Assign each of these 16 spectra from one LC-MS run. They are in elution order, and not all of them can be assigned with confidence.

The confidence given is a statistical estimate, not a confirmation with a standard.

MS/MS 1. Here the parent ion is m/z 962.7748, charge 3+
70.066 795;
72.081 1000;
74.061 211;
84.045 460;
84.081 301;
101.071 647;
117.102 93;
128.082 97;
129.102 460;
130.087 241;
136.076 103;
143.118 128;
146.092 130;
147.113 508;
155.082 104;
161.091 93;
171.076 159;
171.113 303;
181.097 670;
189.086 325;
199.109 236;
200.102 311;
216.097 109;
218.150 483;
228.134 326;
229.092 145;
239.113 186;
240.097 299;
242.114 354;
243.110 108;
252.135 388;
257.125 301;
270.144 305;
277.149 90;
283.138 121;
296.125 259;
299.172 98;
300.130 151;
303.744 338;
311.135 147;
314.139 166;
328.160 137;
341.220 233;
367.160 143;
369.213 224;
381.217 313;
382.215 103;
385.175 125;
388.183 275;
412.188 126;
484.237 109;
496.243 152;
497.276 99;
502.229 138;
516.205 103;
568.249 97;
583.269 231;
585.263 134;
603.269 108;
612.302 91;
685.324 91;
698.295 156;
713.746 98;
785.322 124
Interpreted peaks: -
Peptide matches: none found

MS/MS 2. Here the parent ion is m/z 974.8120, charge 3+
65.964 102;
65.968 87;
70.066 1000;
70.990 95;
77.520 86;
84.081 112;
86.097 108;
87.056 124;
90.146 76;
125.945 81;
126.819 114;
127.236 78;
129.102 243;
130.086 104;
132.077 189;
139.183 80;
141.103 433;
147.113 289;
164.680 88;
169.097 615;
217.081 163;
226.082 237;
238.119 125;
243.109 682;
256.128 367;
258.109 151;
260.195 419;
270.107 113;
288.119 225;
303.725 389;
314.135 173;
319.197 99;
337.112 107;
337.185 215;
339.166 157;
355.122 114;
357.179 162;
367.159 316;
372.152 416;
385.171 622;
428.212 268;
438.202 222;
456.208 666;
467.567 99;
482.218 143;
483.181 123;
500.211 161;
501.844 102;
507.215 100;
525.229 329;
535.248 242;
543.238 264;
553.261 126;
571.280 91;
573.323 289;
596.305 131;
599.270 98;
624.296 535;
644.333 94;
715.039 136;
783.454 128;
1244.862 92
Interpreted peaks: 70.066 P immonium | 456.208 b5 | 385.171 b4 | 169.097 b2 | 624.296 b7-H2O | 141.103 a2 | 260.195 y2 | 256.128 b3 | 525.229 b6-H2O | 367.159 b4-H2O | 147.113 y1 | 573.323 y5 | 428.212 a5 | 543.238 b6 | 129.102 y1-H2O | 288.119 ASE internal | 438.202 b5-H2O | 314.135 PTD internal | 217.081 SE internal | 258.109 DAA internal | 783.454 y7 | 553.261 PAPTDA internal | 238.119 b3-H2O | 270.107 ASE-H2O internal | 84.081 K-NH3 immonium | 86.097 L/I immonium | 130.086 y1-NH3
Peptide matches:
  PASEASVPAPTDAASQDGTEEKPLPTDIK, probability 90%
Backbone bonds with an ion: 9 of 28
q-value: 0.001
Source protein: Interacts with FtsZ and MinD (DivIVA) (FTRO_0012580, A0A3F3GWU6)

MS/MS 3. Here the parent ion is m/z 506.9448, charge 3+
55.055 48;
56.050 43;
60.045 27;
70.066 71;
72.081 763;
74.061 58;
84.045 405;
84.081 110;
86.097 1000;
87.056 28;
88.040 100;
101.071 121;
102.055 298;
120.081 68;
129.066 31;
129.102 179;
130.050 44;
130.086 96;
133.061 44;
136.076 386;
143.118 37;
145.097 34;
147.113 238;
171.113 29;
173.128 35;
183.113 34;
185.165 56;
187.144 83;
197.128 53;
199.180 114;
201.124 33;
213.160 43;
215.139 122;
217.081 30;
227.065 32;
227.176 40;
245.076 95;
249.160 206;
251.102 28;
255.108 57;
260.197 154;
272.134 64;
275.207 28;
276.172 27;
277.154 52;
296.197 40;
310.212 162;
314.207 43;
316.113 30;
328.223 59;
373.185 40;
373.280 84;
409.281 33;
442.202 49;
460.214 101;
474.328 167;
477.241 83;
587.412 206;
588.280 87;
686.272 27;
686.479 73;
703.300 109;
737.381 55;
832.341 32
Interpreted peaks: 86.097 L/I immonium | 72.081 V immonium | 84.045 E-H2O immonium | 102.055 E immonium | 147.113 y1 | 587.412 y5 | 129.102 y1-H2O | 474.328 y4 | 310.212 LTL-H2O internal | 260.197 y2 | 215.139 LT internal | 101.071 Q immonium | 199.180 LI-CO internal | 84.081 K-NH3 immonium | 703.300 b6 | 460.214 b4 | 88.040 a1 | 130.086 y1-NH3 | 245.076 DE internal | 373.280 y3 | 187.144 y3 2+ | 686.479 y6 | 272.134 b2 | 328.223 LTL internal | 74.061 y1 2+ | 255.108 b2-NH3 | 185.165 VL-CO internal | 197.128 LT-H2O internal | 442.202 b4-H2O | 314.207 VLT internal | 213.160 VL internal | 296.197 VLT-H2O internal | 227.176 LI internal | 373.185 b3 | 227.065 DE-H2O internal | 832.341 b7 | 217.081 DE-CO internal | 60.045 S immonium | 686.272 b6-NH3
Peptide matches:
  DRTSQDEVLTLIK picked at isotope +1, probability 99%
Backbone bonds with an ion: 10 of 12
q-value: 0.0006
Source protein: GTPase HflX (hflX, A0A3F3H2F8)

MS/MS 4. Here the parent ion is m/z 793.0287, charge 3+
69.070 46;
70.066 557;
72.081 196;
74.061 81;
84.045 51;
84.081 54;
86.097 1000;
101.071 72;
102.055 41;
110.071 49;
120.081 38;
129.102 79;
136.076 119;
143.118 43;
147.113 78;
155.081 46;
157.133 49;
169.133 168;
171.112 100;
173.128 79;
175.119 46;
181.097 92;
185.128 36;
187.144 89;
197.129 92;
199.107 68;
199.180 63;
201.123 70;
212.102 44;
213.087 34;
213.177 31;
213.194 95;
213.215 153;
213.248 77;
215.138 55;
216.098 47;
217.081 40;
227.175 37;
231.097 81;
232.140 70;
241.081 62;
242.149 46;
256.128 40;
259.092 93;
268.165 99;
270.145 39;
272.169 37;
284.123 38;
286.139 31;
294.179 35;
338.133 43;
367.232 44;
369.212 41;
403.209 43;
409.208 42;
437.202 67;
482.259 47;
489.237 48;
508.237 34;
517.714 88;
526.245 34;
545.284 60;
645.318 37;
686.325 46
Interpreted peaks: 86.097 L/I immonium | 70.066 P immonium | 72.081 V immonium | 169.133 PV-CO internal | 136.076 Y immonium | 171.112 VA internal | 268.165 PVA internal | 259.092 b2 | 197.129 PV internal | 181.097 y3 2+ | 187.144 TI-CO internal | 517.714 y9 2+ | 74.061 T immonium | 231.097 a2 | 101.071 Q immonium | 232.140 y2 | 199.107 PT internal | 437.202 b4-H2O | 241.081 b2-H2O | 215.138 TI internal | 84.045 E-H2O immonium | 489.237 y4 | 482.259 PVAVD internal | 155.081 PG internal | 175.119 y1 | 242.149 IGA internal | 367.232 PVAV internal | 338.133 b3-H2O | 143.118 VA-CO internal | 102.055 a1 | 369.212 PTIG internal | 284.123 PGE internal | 645.318 PVAVDY internal | 526.245 b5 | 508.237 b5-H2O | 286.139 AVD internal
Peptide matches:
  EEPVAVDYPTIGAPGEM[Oxidation]DQEGR picked at isotope +1, probability 65%

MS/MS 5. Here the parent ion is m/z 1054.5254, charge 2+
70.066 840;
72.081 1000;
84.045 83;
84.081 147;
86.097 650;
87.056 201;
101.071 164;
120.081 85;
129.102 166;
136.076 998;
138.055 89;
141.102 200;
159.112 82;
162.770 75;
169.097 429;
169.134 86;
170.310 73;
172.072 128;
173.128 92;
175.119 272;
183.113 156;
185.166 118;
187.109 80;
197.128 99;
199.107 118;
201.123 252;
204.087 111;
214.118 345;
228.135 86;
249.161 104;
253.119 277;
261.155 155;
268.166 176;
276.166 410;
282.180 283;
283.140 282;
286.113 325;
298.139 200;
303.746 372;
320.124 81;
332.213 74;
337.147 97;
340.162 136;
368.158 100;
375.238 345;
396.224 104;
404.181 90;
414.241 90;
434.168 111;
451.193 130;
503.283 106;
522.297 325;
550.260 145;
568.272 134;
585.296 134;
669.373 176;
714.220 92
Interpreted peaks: 72.081 V immonium | 70.066 P immonium | 86.097 L/I immonium | 169.097 PA internal | 276.166 y2 | 375.238 y3 | 214.118 VN internal | 286.113 NGN internal | 522.297 y4 | 282.180 b3-H2O | 283.140 NPA internal | 175.119 y1 | 201.123 b2 | 87.056 N immonium | 298.139 PAE internal | 141.102 PA-CO internal | 669.373 y5 | 101.071 Q immonium | 183.113 b2-H2O | 340.162 GNPA internal | 585.296 b6 | 568.272 b6-NH3 | 172.072 NG internal | 396.224 b4-H2O | 173.128 a2 | 414.241 b4 | 228.135 NL internal | 120.081 F immonium | 84.045 E-H2O immonium | 159.112 SV-CO internal | 187.109 SV internal
Peptide matches:
  LSVNGNPAESQDNLFFVTR, probability 90%
Backbone bonds with an ion: 8 of 18
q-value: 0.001
Source protein: DNA gyrase subunit A (gyrA, A0A3F3H0R1)

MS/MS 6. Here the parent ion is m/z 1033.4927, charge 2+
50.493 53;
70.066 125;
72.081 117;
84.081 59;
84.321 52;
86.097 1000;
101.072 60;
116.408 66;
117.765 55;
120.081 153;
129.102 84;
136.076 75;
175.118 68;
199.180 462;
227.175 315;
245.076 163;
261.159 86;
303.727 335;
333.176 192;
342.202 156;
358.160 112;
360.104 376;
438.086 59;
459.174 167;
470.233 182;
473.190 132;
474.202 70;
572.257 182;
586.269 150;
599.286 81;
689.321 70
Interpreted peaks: 86.097 L/I immonium | 199.180 a2 | 360.104 DED internal | 227.175 b2 | 333.176 y3 | 470.233 y4 | 459.174 DEDV internal | 245.076 DE internal | 342.202 b3 | 120.081 F immonium | 586.269 b5 | 72.081 V immonium | 358.160 LDE internal | 261.159 FL internal | 129.102 y1-H2O | 599.286 y5 | 84.081 K-NH3 immonium
Peptide matches:
  LLDEDVFFLTGTDEHGEK picked at isotope +1, probability 90%
Backbone bonds with an ion: 6 of 17
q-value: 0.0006
Source protein: Methionine--tRNA ligase (metG, A0A3F3HG39)

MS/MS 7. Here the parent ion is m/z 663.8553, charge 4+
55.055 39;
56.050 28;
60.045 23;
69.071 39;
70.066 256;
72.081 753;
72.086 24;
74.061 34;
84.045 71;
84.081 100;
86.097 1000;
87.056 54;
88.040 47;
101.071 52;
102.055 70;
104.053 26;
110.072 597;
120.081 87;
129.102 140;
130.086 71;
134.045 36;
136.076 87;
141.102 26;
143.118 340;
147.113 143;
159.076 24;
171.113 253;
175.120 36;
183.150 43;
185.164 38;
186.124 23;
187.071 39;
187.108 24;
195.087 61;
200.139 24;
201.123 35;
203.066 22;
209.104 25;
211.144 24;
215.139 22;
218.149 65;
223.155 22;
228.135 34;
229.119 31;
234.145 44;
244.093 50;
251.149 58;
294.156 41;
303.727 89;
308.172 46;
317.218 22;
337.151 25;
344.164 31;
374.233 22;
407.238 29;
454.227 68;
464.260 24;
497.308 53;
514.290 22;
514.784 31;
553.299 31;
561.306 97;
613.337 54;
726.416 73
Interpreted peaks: 86.097 L/I immonium | 72.081 V immonium | 110.072 H immonium | 143.118 a2 | 70.066 P immonium | 171.113 b2 | 147.113 y1 | 129.102 y1-H2O | 84.081 K-NH3 immonium | 561.306 y5 | 130.086 y1-NH3 | 84.045 E-H2O immonium | 102.055 E immonium | 218.149 y2 | 195.087 GH internal | 251.149 HL internal | 87.056 N immonium | 497.308 y5-CH4SO | 88.040 D immonium | 308.172 GHL internal | 183.150 LP-CO internal | 294.156 VGH internal | 201.123 y2-NH3 | 74.061 y1 2+ | 344.164 PM[Oxidation]V internal | 229.119 LD internal | 407.238 VGHL internal | 104.053 M immonium | 209.104 AH internal | 200.139 y2-H2O | 211.144 LP internal | 159.076 SA internal | 464.260 b5 | 60.045 S immonium | 203.066 DS internal | 514.290 b10 2+ | 223.155 HL-CO internal | 317.218 y3
Peptide matches:
  AVVGHLIEAHVLDNVDSAHLPM[Oxidation]VAK picked at isotope +1, probability 70%

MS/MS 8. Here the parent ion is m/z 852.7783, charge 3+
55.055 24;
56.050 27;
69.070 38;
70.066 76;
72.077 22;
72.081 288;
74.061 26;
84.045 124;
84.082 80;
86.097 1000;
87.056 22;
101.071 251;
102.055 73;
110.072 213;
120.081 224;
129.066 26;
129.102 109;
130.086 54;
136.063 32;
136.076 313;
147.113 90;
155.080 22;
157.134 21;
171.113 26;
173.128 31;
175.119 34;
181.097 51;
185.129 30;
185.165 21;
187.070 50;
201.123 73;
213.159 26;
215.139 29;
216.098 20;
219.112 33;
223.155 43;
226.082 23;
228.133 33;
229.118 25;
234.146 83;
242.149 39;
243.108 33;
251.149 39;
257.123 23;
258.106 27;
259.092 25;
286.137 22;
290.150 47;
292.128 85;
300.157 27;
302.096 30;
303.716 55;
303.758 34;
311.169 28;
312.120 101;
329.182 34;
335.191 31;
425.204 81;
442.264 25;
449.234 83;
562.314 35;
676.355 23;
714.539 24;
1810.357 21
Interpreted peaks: 86.097 L/I immonium | 136.076 Y immonium | 101.071 Q immonium | 120.081 F immonium | 84.045 E-H2O immonium | 129.102 y1-H2O | 147.113 y1 | 292.128 YQ internal | 449.234 y4 | 84.082 K-NH3 immonium | 201.123 b2 | 102.055 E immonium | 130.086 y1-NH3 | 187.070 GE internal | 242.149 QL internal | 562.314 y5 | 329.182 b3 | 228.133 NI internal | 173.128 a2 | 335.191 y3 | 185.129 IA internal | 311.169 b3-H2O | 258.106 AGE internal | 74.061 y1 2+ | 129.066 AG internal | 442.264 b4 | 259.092 EE internal | 676.355 y6 | 87.056 N immonium | 157.134 IA-CO internal | 216.098 SQ internal
Peptide matches:
  ISQLKEEIYQIAGEEFNINSTK picked at isotope +2, probability 90%
Backbone bonds with an ion: 8 of 21
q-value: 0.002
Source protein: DNA polymerase I (polA, A0ABM9MRW5)

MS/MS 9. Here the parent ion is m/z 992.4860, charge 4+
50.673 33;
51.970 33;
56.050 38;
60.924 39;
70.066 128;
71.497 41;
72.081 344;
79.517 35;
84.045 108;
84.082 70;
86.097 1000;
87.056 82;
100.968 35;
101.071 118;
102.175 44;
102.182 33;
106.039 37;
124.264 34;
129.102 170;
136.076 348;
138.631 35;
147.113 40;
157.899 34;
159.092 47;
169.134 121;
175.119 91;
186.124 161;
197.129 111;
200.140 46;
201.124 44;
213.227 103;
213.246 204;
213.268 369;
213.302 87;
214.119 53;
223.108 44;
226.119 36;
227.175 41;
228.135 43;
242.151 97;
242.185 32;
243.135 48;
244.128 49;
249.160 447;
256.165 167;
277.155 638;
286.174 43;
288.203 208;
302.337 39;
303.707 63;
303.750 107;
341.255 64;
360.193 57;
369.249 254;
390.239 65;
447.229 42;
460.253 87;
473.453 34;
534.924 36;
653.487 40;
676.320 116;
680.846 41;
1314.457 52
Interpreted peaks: 86.097 L/I immonium | 277.155 b2 | 249.160 a2 | 136.076 Y immonium | 72.081 V immonium | 288.203 y2 | 70.066 P immonium | 101.071 Q immonium | 84.045 E-H2O immonium | 242.151 LQ internal | 175.119 y1 | 460.253 y4 | 87.056 N immonium | 84.082 K-NH3 immonium | 390.239 b3 | 244.128 DK internal | 243.135 EI internal | 200.140 NL-CO internal | 201.124 LS internal | 228.135 NL internal | 227.175 II internal
Peptide matches:
  YIIPMEDDKHEIALSTENLQVSYGDNLSLSEGDLR picked at isotope +2, probability 55%

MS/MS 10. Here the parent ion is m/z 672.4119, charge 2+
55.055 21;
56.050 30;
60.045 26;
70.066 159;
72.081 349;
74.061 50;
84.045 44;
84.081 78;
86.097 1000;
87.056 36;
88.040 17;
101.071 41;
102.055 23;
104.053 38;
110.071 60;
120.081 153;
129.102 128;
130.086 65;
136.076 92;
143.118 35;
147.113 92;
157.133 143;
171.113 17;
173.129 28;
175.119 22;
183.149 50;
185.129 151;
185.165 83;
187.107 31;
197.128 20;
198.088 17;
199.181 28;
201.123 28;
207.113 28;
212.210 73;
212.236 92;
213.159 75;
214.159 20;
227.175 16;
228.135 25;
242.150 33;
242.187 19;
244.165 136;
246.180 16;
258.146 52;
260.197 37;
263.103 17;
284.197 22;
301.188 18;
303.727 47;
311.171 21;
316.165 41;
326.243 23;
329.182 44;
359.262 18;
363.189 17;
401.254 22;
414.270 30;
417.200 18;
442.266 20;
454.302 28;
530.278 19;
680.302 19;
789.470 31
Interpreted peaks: 86.097 L/I immonium | 185.129 b2 | 157.133 a2 | 244.165 a3 | 129.102 y1-H2O | 147.113 y1 | 84.081 K-NH3 immonium | 130.086 y1-NH3 | 258.146 SGL internal | 74.061 T immonium | 329.182 b4 | 260.197 y2 | 143.118 GL-CO internal | 789.470 y7 | 414.270 a5 | 199.181 LI-CO internal | 201.123 IS internal | 173.129 IS-CO internal | 60.045 S immonium | 284.197 GLI internal | 311.171 b4-H2O | 442.266 b5 | 242.187 y2-H2O | 301.188 a4 | 417.200 ISDT internal | 171.113 GL internal | 88.040 D immonium | 227.175 LI internal
Peptide matches:
  LASGLISDTLLLK, probability 80%

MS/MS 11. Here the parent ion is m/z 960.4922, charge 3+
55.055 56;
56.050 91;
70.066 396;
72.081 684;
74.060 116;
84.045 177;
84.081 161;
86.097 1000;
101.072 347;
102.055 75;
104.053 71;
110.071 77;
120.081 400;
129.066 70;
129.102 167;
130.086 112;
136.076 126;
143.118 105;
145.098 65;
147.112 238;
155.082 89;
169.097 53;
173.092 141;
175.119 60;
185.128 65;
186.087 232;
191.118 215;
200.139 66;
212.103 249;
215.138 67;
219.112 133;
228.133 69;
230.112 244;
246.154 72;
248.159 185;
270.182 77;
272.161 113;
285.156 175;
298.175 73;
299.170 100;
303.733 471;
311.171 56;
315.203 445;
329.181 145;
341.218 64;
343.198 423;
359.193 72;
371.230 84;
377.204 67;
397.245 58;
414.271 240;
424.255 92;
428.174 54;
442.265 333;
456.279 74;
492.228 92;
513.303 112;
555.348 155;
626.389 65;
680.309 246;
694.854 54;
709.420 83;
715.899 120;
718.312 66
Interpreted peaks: 86.097 L/I immonium | 72.081 V immonium | 315.203 a4 | 343.198 b4 | 101.072 Q immonium | 442.265 b5 | 212.103 b3-H2O | 680.309 y6 | 230.112 b3 | 414.271 a5 | 147.112 y1 | 186.087 GQ internal | 248.159 y2 | 84.045 E-H2O immonium | 285.156 QVG internal | 129.102 y1-H2O | 84.081 K-NH3 immonium | 555.348 b6 | 329.181 TQV internal | 173.092 b2 | 74.060 y1 2+ | 272.161 TGI internal | 130.086 y1-NH3 | 299.170 GQI internal | 424.255 b5-H2O | 492.228 y4 | 155.082 b2-H2O | 371.230 TGIV internal | 709.420 b8-H2O | 270.182 GIV internal | 102.055 E immonium | 359.193 y3-H2O | 104.053 M immonium | 228.133 QV internal | 377.204 y3 | 200.139 QV-CO internal | 626.389 b7 | 145.098 a2 | 185.128 IA internal | 311.171 TQV-H2O internal
Peptide matches:
  ATGIVIATGMQTQVGQIAESLQSTDETK picked at isotope +2, probability 90%
Backbone bonds with an ion: 11 of 27
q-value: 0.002
Source protein: P-type Ca(2+) transporter (pacL, A0A3F3H4F5)

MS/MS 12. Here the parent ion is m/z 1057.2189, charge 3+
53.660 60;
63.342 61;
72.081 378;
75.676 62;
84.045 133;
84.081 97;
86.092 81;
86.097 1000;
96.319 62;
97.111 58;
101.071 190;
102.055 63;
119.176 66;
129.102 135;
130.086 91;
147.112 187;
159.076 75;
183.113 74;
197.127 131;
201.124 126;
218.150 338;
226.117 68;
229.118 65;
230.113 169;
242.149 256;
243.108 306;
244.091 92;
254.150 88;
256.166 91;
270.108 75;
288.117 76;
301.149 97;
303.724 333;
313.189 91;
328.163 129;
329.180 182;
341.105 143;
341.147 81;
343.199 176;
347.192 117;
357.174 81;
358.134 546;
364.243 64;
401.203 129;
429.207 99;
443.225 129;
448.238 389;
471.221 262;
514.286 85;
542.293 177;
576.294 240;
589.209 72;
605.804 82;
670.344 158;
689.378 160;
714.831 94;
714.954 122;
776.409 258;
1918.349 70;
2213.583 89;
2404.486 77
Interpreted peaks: 86.097 L/I immonium | 358.134 NQD internal | 448.238 y4 | 72.081 V immonium | 218.150 y2 | 243.108 NQ internal | 471.221 INQD internal | 776.409 y7 | 242.149 b3 | 576.294 y5 | 101.071 Q immonium | 147.112 y1 | 329.180 y3-H2O | 542.293 b6 | 343.199 b4 | 230.113 TQ internal | 689.378 y6 | 670.344 b7 | 129.102 y1-H2O | 84.045 E-H2O immonium | 328.163 QAQ internal | 401.203 LSAE internal | 201.124 y2-NH3 | 347.192 y3 | 429.207 TQAQ internal | 84.081 K-NH3 immonium | 301.149 TQA internal | 244.091 QD internal | 130.086 y1-NH3 | 357.174 QDI internal | 288.117 SAE internal | 270.108 SAE-H2O internal | 159.076 TG internal | 229.118 DI internal | 102.055 E immonium
Peptide matches:
  AAVTQAQQTGAQAINQDILSAEIASLQTEAK, probability 90%
Backbone bonds with an ion: 11 of 30
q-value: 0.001
Source protein: Exopolysaccharide export protein/domain GumC/Wzc1 (GumC) (R53137_KAKDMLNK_00104, A0ABN9YNG7)

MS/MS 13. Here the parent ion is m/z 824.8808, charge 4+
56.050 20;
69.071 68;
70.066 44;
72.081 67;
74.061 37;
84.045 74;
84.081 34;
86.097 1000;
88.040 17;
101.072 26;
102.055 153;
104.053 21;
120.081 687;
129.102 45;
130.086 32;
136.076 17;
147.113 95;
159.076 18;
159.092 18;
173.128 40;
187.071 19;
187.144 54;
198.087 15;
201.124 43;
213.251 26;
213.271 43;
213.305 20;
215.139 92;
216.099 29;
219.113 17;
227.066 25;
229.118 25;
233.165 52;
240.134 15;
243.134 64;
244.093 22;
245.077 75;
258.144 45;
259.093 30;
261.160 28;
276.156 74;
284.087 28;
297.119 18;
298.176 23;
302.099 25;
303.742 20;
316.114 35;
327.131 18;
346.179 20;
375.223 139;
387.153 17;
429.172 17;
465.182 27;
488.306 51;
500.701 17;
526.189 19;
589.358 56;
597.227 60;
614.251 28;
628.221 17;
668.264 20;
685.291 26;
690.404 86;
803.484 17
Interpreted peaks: 86.097 L/I immonium | 120.081 F immonium | 102.055 E immonium | 375.223 y3 | 147.113 y1 | 215.139 IT internal | 690.404 y6 | 245.077 ED internal | 276.156 y2 | 84.045 E-H2O immonium | 72.081 V immonium | 243.134 IE internal | 597.227 b6-NH3 | 589.358 y5 | 187.144 IT-CO internal | 233.165 FI-CO internal | 488.306 y4 | 258.144 y2-H2O | 129.102 y1-H2O | 201.124 SI internal | 173.128 SI-CO internal | 74.061 y1 2+ | 316.114 AED internal | 84.081 K-NH3 immonium | 130.086 y1-NH3 | 259.093 EE internal | 216.099 NT internal | 284.087 EGD-H2O internal | 261.160 FI internal | 614.251 b6 | 101.072 a1 | 685.291 b7 | 229.118 VE internal | 227.066 ED-H2O internal | 302.099 EGD internal | 244.093 QD internal | 668.264 b7-NH3 | 187.071 DA internal | 526.189 b5-NH3 | 159.076 DA-CO internal | 297.119 b3-NH3 | 88.040 D immonium | 387.153 AAED internal | 803.484 y7 | 219.113 AF internal | 429.172 b4 | 198.087 NT-H2O internal
Peptide matches:
  QGQDNAAEDAFIEGDENTESIEEITTIVEK picked at isotope +1, probability 90%
Backbone bonds with an ion: 10 of 29
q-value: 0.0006
Source protein: Small ribosomal subunit protein uS2 (rpsB, A0A3F3H1K1)

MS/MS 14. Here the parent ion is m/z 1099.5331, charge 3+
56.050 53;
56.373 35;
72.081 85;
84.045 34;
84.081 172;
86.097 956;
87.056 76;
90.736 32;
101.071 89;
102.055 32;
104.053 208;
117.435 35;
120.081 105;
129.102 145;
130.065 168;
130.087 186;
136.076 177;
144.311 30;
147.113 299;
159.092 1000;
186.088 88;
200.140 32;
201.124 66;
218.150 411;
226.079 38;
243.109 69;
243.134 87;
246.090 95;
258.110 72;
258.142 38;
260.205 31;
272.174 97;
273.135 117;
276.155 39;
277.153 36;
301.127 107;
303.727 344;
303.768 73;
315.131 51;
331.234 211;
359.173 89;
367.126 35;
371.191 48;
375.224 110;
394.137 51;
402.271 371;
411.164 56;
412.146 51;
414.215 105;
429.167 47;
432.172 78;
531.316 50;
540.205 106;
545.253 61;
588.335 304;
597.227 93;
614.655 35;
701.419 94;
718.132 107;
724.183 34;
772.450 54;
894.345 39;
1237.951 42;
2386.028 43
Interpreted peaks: 159.092 W immonium | 86.097 L/I immonium | 218.150 y2 | 402.271 y4 | 588.335 y6 | 147.113 y1 | 331.234 y3 | 104.053 M immonium | 130.087 y1-NH3 | 136.076 Y immonium | 84.081 K-NH3 immonium | 129.102 y1-H2O | 273.135 NW-CO internal | 301.127 NW internal | 540.205 b5-NH3 | 414.215 NWI internal | 246.090 MN internal | 701.419 y7 | 597.227 b6-NH3 | 359.173 LMN internal | 101.071 a1 | 186.088 b2 | 243.134 IE internal | 432.172 MNW internal | 87.056 N immonium | 258.110 GEA internal | 243.109 NQ internal | 201.124 y2-NH3 | 545.253 LMNW internal | 411.164 b4-H2O | 772.450 y8 | 315.131 b3 | 412.146 b4-NH3 | 531.316 y5 | 371.191 ALGE internal | 277.153 YL internal | 84.045 E-H2O immonium | 102.055 E immonium | 200.140 y2-H2O
Peptide matches:
  QGENQGSAYLLMNWIETGSNNQSALGEALAK picked at isotope +2, probability 85%
Backbone bonds with an ion: 10 of 30
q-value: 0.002

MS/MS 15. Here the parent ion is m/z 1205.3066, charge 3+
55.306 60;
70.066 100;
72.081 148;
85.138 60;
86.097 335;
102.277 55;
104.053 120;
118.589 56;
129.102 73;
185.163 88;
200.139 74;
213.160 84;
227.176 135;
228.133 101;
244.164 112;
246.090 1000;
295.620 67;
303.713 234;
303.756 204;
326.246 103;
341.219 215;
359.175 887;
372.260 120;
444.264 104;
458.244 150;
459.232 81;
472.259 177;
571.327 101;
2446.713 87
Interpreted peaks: 246.090 b2 | 359.175 b3 | 86.097 L/I immonium | 341.219 NIL internal | 472.259 b4 | 72.081 V immonium | 227.176 IL internal | 104.053 M immonium | 372.260 y3 | 244.164 y2 | 444.264 a4 | 326.246 ILV internal | 571.327 b5 | 228.133 NI internal | 70.066 P immonium | 185.163 LV-CO internal | 213.160 LV internal | 200.139 NI-CO internal | 129.102 y1-H2O
Peptide matches:
  MNILVIDTSNQPLLVGLGQDGQLLDTFQTDKPK picked at isotope +2, probability 55%

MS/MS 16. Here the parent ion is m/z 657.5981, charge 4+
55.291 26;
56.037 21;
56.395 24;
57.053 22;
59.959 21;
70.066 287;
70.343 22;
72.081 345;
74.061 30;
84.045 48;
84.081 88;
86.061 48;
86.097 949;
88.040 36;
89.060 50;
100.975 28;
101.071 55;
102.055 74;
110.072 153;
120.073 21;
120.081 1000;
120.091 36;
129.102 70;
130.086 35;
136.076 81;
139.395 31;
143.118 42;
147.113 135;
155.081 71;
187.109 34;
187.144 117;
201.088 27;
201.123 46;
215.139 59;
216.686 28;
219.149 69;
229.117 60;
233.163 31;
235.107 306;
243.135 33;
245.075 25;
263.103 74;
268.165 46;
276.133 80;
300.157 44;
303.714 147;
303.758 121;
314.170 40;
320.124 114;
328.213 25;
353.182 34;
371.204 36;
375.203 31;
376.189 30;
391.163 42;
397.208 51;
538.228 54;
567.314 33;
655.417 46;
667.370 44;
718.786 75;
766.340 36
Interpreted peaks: 120.081 F immonium | 86.097 L/I immonium | 72.081 V immonium | 235.107 a2 | 70.066 P immonium | 110.072 H immonium | 147.113 y1 | 320.124 b3 | 84.081 K-NH3 immonium | 276.133 FGA internal | 102.055 E immonium | 263.103 b2 | 155.081 PG internal | 129.102 y1-H2O | 229.117 VE internal | 215.139 EI-CO internal | 101.071 Q immonium | 538.228 b5 | 397.208 PGIE internal | 84.045 E-H2O immonium | 201.123 IS internal | 268.165 PGI internal | 667.370 y12 2+ | 300.157 GIE internal | 391.163 b4 | 766.340 b7 | 88.040 a1 | 371.204 y3 | 130.086 y1-NH3 | 187.109 VS internal | 243.135 EI internal | 567.314 PGIEGL internal | 375.203 GAFV internal | 376.189 FVE internal | 74.061 y1 2+
Peptide matches:
  DFGAFVEIFPGIEGLVHVSQISHK picked at isotope +1, probability 80%

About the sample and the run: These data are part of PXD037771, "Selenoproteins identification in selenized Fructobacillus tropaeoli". Sampled organism(s): Fructobacillus tropaeoli. Conditions of this sample: strain: CRL 2034; material: cell-free extract; medium: MRSf; time: 24 h growth; extract: size-exclusion chromatography selenium peak fraction, trypsin digest. The protease used was trypsin. Acquired on Q Exactive HF with HCD.